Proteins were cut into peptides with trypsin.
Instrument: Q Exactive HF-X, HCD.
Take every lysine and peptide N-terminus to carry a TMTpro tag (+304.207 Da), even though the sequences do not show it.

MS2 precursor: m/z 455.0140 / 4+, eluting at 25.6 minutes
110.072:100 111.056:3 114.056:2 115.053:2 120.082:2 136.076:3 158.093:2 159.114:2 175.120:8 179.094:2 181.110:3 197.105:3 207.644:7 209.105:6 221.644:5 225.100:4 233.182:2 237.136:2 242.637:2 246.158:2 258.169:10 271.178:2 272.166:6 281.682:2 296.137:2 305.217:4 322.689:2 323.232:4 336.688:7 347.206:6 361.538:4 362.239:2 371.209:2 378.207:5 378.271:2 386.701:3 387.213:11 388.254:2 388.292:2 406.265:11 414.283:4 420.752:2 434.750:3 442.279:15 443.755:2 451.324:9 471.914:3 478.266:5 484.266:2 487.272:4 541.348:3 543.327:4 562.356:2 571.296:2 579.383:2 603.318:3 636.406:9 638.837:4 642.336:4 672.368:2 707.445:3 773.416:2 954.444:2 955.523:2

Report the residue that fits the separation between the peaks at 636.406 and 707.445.
The gap is 71.039, which matches alanine (A), residue mass 71.037.

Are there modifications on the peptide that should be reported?
No modification to report.

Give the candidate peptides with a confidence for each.
#1 THETLSHAGQK, high

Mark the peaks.
  451.324 y1
  579.383 y2
  636.406 y3
  707.445 y4
  406.265 b1
  543.327 b2
  272.166 b2++
  672.368 b3
  336.688 b3++
  773.416 b4
  387.213 b4++
  443.755 b5++
  487.272 b6++
  562.356 y2-NH3
  281.682 y2-NH3++
  378.207 b4-H2O++
  434.750 b5-H2O++
  955.523 b6-H2O
  478.266 b6-H2O++
  378.271 a1
  181.110 int(HA-CO)
  197.105 int(SH-CO)
  209.105 int(HA)
  225.100 int(SH)
  296.137 int(SHA)
  110.072 immonium H
  305.217 cleaved tag